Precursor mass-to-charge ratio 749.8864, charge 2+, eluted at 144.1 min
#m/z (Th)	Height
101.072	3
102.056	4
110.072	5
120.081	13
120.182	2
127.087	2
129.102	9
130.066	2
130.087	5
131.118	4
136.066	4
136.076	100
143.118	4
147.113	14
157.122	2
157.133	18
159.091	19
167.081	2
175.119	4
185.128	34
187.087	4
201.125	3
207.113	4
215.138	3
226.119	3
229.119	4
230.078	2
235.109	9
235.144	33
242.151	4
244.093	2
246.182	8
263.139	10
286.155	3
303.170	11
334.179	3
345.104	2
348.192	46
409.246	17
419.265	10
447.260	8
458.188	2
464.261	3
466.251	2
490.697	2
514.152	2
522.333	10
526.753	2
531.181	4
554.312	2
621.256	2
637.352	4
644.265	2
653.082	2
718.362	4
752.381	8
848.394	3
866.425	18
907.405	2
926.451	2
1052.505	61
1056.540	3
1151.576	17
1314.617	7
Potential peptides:
1) LAYVWNN(deam)DIYVK (confidence 0.95)
Modified residues: deamidation on N7 | Monoisotopic mass: 1497.7504 Da | Order not fixed by the main ion series: L1-A2
Peak identities: 129.102 (y1-H2O); 130.087 (y1-NH3); 136.076 (imm Y); 147.113 (y1); 157.133 (a2); 159.091 (imm W); 185.128 (b2); 201.125 (int. DI-CO); 207.113 (int. AY-CO); 229.119 (int. DI); 230.078 (int. NN(deam)); 235.109 (int. AY); 235.144 (int. YV-CO); 246.182 (y2); 263.139 (int. YV); 286.155 (int. VW); 334.179 (int. AYV); 345.104 (int. NN(deam)D); 348.192 (b3); 409.246 (y3); 419.265 (a4); 447.260 (b4); 458.188 (int. NN(deam)DI); 522.333 (y4); 526.753 (y8^2); 531.181 (int. WNN(deam)D); 637.352 (y5); 752.381 (y6); 866.425 (y7); 1052.505 (y8); 1151.576 (y9); 1314.617 (y10)

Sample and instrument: The sample was sourced from Homo sapiens. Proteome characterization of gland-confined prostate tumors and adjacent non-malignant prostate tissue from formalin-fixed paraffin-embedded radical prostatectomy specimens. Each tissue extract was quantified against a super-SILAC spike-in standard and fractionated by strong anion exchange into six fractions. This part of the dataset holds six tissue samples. Cleavage enzyme: trypsin. Fragmentation was done with HCD.